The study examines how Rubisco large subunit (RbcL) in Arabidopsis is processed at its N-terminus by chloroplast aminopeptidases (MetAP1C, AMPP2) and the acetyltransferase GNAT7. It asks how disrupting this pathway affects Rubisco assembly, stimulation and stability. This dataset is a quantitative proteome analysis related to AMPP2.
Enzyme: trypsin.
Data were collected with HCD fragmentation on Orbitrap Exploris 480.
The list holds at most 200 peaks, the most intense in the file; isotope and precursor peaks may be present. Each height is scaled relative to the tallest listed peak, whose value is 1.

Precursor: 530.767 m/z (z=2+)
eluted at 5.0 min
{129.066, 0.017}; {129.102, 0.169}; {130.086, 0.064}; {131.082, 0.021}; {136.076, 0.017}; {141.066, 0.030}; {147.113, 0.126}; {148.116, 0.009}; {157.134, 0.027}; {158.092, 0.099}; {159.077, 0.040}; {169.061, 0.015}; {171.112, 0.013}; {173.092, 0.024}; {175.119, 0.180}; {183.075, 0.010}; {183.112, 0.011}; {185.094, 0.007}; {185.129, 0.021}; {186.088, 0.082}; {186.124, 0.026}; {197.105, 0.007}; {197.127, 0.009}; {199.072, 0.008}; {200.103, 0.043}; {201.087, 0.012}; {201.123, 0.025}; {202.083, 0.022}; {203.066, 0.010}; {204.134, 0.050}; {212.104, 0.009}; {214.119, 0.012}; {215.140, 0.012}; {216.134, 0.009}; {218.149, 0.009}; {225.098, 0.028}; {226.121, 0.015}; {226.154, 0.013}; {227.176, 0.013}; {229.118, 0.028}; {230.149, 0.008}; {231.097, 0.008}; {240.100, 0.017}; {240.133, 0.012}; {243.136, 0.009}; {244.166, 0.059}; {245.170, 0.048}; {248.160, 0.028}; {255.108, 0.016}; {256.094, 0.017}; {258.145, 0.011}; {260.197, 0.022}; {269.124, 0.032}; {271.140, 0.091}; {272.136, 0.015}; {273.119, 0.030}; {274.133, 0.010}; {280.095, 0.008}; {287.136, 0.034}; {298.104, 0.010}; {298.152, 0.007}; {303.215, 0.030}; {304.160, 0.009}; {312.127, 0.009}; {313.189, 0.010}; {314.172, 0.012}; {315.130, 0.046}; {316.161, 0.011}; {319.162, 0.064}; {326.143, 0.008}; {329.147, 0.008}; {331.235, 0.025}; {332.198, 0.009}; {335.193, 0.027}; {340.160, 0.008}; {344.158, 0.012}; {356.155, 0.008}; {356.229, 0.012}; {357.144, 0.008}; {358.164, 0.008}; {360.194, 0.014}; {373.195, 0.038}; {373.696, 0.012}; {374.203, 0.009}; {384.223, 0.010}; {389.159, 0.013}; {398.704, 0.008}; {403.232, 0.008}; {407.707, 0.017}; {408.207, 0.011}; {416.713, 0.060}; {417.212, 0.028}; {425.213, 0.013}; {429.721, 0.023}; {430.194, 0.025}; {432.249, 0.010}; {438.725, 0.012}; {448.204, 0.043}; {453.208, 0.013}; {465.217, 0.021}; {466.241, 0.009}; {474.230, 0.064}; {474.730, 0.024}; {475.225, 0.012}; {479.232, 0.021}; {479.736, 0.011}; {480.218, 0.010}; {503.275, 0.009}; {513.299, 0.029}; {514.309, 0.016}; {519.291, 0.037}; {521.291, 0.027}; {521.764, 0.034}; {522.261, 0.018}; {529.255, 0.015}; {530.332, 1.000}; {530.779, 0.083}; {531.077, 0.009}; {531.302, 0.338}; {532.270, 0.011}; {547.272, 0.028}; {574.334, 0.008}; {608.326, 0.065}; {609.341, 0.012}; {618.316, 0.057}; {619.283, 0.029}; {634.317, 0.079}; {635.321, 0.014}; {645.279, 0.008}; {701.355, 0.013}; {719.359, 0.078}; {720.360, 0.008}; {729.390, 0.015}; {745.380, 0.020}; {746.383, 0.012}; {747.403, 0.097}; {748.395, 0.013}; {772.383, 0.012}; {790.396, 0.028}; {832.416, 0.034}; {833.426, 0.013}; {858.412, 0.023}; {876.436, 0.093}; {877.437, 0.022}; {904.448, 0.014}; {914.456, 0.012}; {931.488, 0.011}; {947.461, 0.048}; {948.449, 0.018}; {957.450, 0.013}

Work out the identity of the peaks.
147.113 y1, 248.160 y2, 335.193 y3, 521.291 y5, 608.326 y6, 745.380 y7, 373.195 y7++, 832.416 y8, 416.713 y8++, 474.230 y9++, 229.118 b2, 453.208 b4, 129.102 y1-H2O, 130.086 y1-NH3, 230.149 y2-H2O, 503.275 y5-H2O, 407.707 y8-H2O++, 465.217 y9-H2O++, 201.123 a2, 425.213 a4, 521.764 precursor-H2O++, 148.116 y1 isotope, 373.696 y7++ isotope, 408.207 y8-H2O++ isotope, 417.212 y8++ isotope, 474.730 y9++ isotope, 522.261 precursor-H2O++ isotope, 746.383 y7 isotope, 833.426 y8 isotope

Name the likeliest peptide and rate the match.
IDSHSSVSTK
Posterior probability: 99%
Also possible: n/a